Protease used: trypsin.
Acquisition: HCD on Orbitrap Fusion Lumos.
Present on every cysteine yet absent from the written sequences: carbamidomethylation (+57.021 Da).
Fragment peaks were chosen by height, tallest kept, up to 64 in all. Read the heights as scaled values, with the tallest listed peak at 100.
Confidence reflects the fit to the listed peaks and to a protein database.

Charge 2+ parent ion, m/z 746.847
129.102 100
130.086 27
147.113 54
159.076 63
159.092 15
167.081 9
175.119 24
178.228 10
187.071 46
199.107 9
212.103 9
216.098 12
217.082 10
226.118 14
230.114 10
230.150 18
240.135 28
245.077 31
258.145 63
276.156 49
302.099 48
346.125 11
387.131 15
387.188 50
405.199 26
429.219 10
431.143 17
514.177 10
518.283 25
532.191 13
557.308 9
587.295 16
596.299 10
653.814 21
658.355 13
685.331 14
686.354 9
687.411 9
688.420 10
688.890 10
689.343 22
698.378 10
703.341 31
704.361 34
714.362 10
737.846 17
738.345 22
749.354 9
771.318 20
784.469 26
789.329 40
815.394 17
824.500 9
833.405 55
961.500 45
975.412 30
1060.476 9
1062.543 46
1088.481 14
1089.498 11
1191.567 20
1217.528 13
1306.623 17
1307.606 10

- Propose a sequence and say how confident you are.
  DADETKEWIEEK
ID confidence: secure

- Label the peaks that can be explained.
  y1-H2O 129.102, y1-NH3 130.086, y1 147.113, a2 159.076, imm W 159.092, b2 187.071, DE-CO internal 217.082, TK internal 230.150, DE internal 245.077, y2-H2O 258.145, y2 276.156, b3 302.099, DET internal 346.125, y3-H2O 387.188, y3 405.199, b4 431.143, b5-H2O 514.177, y4 518.283, b5 532.191, KEWI internal 557.308, y9-H2O++ 587.295, y9++ 596.299, y10++ 653.814, y5-H2O 686.354, y5 704.361, parent-H2O++ 737.846, parent-H2O++ M+1 738.345, b7-H2O 771.318, b7 789.329, y6-H2O 815.394, y6 833.405, y7 961.500, b8 975.412, y8 1062.543, b9 1088.481, b10 1217.528, y10 1306.623

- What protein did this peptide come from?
  Spectrin alpha chain, non-erythrocytic 1 (Sptan1, P16546), residues 1241 to 1252.

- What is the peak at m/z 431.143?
  You are looking at b4 at m/z 431.143, which corresponds to the first 4 residues (DADE), charge 1+.